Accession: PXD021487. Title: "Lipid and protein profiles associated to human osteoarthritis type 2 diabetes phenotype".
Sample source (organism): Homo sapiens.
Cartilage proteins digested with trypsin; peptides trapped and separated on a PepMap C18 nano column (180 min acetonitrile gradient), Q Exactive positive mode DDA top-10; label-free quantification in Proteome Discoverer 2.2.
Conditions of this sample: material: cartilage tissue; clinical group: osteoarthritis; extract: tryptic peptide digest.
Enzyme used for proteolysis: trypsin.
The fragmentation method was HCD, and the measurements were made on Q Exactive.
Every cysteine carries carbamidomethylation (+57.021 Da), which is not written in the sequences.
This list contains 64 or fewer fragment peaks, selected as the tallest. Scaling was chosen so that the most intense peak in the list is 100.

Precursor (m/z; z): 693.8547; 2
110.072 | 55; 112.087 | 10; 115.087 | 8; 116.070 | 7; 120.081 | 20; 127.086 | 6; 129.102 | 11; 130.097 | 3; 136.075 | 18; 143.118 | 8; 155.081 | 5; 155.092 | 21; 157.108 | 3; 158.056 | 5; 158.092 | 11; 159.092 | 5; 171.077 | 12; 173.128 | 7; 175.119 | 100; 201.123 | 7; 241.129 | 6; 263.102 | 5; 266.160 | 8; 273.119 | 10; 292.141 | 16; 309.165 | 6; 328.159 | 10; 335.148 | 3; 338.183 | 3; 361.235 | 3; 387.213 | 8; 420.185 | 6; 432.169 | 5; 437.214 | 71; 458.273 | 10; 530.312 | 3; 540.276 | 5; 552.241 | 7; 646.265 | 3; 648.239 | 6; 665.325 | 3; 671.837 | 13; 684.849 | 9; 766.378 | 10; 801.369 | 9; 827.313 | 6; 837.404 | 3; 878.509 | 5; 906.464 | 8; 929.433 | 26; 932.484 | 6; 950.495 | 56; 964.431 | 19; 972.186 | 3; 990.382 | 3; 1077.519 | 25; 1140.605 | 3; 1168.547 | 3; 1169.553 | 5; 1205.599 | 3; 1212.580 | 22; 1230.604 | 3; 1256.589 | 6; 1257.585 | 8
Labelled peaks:
mz,ion
175.12,y1 +R
437.21,y3 +FD
552.24,y4 +D
665.33,y5 +L
766.38,y6 +T
929.43,y7 +Y
201.12,b2 +IS
458.27,b4 +TR
950.50,b8
1212.58,b10 +FD
157.11,y1-H2O
158.09,y1-NH3
273.12,y2-NH3
420.19,y3-NH3
1169.55,y9-NH3
1256.59,y10-NH3
932.48,b8-H2O
540.28,b9-H2O++
173.13,a2
684.85,parent-H2O++
263.10,int. DF
112.09,R-NH3 immonium
120.08,F immonium
136.08,Y immonium
1257.59,y10-NH3 13C
Best candidate: ISTRYTLDFDR, probability 99%
Modifications: none | Precursor error: +0.7 ppm | Explained intensity: 57% | Bonds covered: 7 of 10 | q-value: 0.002 | Organism: Homo sapiens | Observed mass: 1385.695 Da | Termini: one end was not made by the enzyme